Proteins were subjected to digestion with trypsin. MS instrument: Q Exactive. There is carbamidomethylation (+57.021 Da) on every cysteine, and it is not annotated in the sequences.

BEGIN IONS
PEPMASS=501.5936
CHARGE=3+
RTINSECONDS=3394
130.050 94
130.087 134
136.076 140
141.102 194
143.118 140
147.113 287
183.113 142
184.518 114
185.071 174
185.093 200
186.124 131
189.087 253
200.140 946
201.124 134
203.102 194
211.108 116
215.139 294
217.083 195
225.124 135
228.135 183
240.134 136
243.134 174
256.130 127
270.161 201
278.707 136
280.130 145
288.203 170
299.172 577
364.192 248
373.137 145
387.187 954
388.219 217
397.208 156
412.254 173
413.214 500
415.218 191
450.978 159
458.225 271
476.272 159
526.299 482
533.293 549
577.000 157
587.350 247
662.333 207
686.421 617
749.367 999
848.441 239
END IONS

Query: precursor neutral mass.
It is 1501.759 Da, since (m/z − 1.00728) × 3 gives that value.

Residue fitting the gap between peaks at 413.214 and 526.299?
The spacing of 113.085 matches leucine or isoleucine (L/I), whose residue mass is 113.084.

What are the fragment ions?
mz,ion
147.113,y1
476.272,y4
533.293,y5
662.333,y6
749.367,y7
848.441,y8
228.135,b2
299.172,b3
413.214,b4
526.299,b5
130.087,y1-NH3
211.108,b2-NH3
200.140,a2
189.087,SE-CO internal
215.139,TI internal
217.083,SE internal
225.124,LE-H2O internal
243.134,LE internal
387.187,GDTI internal
412.254,LANL internal

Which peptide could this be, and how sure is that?
NLANLEVSEGDTIK
Probability: 0.99
Could also be: nothing close

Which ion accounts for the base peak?
m/z 749.367 is y7: the last 7 residues (SEGDTIK), charge 1+.

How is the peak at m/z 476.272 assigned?
Peak m/z 476.272 -> y4: the last 4 residues (DTIK), charge 1+.

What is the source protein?
Titin (Ttn, A2ASS6), residues 14257 to 14270.